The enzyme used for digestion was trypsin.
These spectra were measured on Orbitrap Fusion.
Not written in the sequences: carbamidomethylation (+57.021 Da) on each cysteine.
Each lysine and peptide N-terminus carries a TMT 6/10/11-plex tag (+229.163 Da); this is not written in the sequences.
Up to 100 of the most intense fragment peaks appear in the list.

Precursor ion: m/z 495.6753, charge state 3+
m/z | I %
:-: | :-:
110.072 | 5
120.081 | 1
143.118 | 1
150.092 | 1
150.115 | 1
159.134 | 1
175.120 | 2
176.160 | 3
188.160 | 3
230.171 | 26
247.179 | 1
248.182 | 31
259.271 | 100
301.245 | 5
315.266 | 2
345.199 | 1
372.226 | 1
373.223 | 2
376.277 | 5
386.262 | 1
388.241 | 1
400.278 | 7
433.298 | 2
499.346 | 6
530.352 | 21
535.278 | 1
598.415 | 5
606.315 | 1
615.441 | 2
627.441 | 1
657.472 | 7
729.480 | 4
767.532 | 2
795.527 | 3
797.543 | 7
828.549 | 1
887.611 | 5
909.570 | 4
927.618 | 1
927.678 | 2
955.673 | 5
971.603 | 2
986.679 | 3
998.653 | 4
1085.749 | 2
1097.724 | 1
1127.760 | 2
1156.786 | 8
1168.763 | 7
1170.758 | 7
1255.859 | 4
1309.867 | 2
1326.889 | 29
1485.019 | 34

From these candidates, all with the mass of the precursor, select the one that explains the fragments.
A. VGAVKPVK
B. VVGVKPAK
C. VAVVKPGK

The answer is VAVVKPGK, option C. Matching b and y ions: 3 for A, 2 for B and 11 for C.

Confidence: 0.99
Labelled peaks: 376.277 is y1, 433.298 is y2, 530.352 is y3, 887.611 is y4, 986.679 is y5, 1085.749 is y6, 1156.786 is y7, 400.278 is b2, 499.346 is b3, 598.415 is b4, 955.673 is b5, 301.245 is a1, 927.678 is a5, 1485.019 is prec, 230.171 is cleaved tag